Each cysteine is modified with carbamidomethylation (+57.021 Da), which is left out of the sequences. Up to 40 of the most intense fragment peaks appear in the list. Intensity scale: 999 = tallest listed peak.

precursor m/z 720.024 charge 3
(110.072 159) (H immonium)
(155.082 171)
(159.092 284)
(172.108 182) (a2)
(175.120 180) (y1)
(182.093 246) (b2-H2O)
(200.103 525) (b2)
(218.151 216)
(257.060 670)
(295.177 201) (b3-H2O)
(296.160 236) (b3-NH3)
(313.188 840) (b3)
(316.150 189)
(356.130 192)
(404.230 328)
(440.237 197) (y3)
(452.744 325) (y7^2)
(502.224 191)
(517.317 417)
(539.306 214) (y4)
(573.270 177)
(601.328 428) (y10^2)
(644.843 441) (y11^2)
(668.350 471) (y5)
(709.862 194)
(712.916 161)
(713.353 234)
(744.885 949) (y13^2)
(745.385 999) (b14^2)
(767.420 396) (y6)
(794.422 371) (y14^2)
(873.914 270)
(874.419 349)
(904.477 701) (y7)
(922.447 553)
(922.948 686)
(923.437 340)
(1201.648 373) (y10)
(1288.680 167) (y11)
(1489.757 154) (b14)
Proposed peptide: QALPCVAESPTVHVEVHQR picked at isotope +1
Confidence: 90%
Chemical formula: C92H149N29O29S | Theoretical neutral mass: 2156.0797 Da | Bonds covered: 12 of 18 | Protein match: Pachytene checkpoint protein 2 homolog (TRIP13, Q15645) | Position in protein: 10-28 | Protein's organism: Homo sapiens | Neutral mass: 2157.050 Da (M+1 peak)

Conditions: Sampled organism(s): Homo sapiens. Proteins were digested with trypsin. The peptide ions were fragmented by HCD.